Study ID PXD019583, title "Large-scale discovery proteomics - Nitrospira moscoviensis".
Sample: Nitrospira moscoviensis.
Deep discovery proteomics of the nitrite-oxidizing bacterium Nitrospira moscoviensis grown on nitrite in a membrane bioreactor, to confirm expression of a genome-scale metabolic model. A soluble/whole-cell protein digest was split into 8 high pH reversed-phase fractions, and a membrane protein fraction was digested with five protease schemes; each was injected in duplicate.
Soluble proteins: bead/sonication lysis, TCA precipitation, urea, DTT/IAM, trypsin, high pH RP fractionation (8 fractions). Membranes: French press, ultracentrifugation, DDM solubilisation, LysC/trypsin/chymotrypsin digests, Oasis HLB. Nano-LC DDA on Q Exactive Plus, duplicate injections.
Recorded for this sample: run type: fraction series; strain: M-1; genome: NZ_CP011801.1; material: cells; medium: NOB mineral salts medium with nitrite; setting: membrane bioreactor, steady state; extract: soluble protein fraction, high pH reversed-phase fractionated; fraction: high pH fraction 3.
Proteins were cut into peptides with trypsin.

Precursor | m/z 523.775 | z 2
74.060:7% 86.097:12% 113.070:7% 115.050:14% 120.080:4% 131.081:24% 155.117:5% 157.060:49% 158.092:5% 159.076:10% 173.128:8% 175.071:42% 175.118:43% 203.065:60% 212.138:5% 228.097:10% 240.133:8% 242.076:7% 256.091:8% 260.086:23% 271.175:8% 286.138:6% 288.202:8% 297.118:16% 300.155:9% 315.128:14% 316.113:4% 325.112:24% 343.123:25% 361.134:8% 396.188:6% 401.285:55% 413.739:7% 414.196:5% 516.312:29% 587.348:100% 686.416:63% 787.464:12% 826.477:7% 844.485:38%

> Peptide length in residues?
10 residues long.

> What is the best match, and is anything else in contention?
SDGTVADLLR
ID confidence: 99%

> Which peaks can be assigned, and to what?
| m/z | ion |
|---|---|
| 175.12 | y1 |
| 288.20 | y2 |
| 401.29 | y3 |
| 516.31 | y4 |
| 587.35 | y5 |
| 686.42 | y6 |
| 787.46 | y7 |
| 844.49 | y8 |
| 203.07 | b2 |
| 260.09 | b3 |
| 361.13 | b4 |
| 158.09 | y1-NH3 |
| 271.18 | y2-NH3 |
| 826.48 | y8-H2O |
| 413.74 | y8-H2O^2 |
| 242.08 | b3-H2O |
| 343.12 | b4-H2O |
| 175.07 | a2 |
| 131.08 | GT-CO internal |
| 159.08 | GT internal |
| 286.14 | VAD internal |
| 300.16 | ADL internal |
| 74.06 | immonium T |
| 86.10 | immonium L/I |